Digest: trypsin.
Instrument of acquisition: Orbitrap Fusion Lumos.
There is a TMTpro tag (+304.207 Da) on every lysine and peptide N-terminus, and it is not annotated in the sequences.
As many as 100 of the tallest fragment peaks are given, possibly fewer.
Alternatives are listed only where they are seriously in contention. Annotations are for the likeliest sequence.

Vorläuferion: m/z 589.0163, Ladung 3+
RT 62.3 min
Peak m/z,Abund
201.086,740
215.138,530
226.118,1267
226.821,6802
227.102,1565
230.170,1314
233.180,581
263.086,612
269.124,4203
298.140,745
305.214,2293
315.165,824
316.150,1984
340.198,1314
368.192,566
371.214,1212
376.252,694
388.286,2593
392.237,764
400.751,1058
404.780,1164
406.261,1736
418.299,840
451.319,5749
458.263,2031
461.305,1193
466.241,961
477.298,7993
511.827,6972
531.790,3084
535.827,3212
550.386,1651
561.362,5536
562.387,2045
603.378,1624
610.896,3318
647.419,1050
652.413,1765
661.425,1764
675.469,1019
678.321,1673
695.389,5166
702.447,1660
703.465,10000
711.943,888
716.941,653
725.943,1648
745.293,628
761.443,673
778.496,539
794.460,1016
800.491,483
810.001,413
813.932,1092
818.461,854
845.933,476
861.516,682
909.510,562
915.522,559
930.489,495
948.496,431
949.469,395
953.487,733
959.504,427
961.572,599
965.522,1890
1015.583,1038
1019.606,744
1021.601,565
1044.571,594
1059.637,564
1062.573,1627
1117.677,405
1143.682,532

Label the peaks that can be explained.
263.086: y2; 695.389: y3; 794.460: y4; 965.522: y6; 1062.573: y7; 531.790: y7²⁺; 406.261: b1; 477.298: b2; 703.465: b4; 948.496: y6-NH3; 1044.571: y7-H2O; 800.491: b10-H2O²⁺; 562.387: a3; 675.469: a4; 269.124: PGN internal; 368.192: PGNV internal; 761.443: NVKD internal; 915.522: PGNVKD internal; 305.214: intact tag

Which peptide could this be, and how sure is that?
1) TAIIPGNVKDE | very strong

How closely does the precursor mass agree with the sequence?
Error -0.4 ppm vs. calculated m/z 589.0166.

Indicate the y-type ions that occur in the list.
y2, y3, y4, y6 and y7.

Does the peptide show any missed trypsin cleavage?
1; cleavage was missed after K9.

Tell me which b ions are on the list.
b1, b2 and b4.